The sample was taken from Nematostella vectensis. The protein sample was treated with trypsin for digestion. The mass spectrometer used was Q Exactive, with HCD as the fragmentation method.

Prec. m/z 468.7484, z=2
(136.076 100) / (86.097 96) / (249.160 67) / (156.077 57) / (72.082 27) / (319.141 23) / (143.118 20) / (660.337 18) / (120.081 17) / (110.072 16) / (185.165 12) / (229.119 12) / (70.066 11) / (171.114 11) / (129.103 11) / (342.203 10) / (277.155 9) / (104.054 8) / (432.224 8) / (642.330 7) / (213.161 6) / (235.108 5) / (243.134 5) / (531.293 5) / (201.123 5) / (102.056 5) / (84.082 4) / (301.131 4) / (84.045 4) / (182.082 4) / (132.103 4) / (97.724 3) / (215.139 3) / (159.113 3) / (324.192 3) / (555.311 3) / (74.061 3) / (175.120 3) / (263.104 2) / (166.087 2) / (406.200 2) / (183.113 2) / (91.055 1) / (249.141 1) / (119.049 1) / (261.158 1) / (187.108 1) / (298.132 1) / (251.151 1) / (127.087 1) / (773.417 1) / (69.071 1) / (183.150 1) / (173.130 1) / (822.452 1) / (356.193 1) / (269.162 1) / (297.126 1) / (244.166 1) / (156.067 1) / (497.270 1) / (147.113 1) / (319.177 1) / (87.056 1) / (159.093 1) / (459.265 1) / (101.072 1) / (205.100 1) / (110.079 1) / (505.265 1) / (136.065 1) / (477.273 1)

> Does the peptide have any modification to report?
No, there is none to report.

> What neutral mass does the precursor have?
935.482 Da = 2 × (m/z − 1.00728).

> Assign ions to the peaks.
156.08 [y1 +H]; 319.14 [y2 +Y]; 432.22 [y3 +L]; 531.29 [y4 +V]; 660.34 [y5 +E]; 773.42 [y6 +I]; 277.16 [b2 +YI]; 406.20 [b3 +E]; 505.27 [b4 +V]; 301.13 [y2-H2O]; 642.33 [y5-H2O]; 249.16 [a2]; 477.27 [a4]; 185.17 [int(VL-CO)]; 201.12 [int(EV-CO)]; 213.16 [int(VL)]; 215.14 [int(IE-CO)]; 229.12 [int(EV)]; 243.13 [int(IE)]; 324.19 [int(IEV-H2O)]; 342.20 [int(IEV)]; 72.08 [imm. V]; 84.05 [imm. E-H2O]; 86.10 [imm. L/I]; 102.06 [imm. E]; 110.07 [imm. H]; 136.08 [imm. Y]

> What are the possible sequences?
1) YIEVLYH	0.99

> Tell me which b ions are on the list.
b2, b3 and b4.

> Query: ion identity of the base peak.
m/z 136.076 represents imm. Y, namely the immonium ion of tyrosine.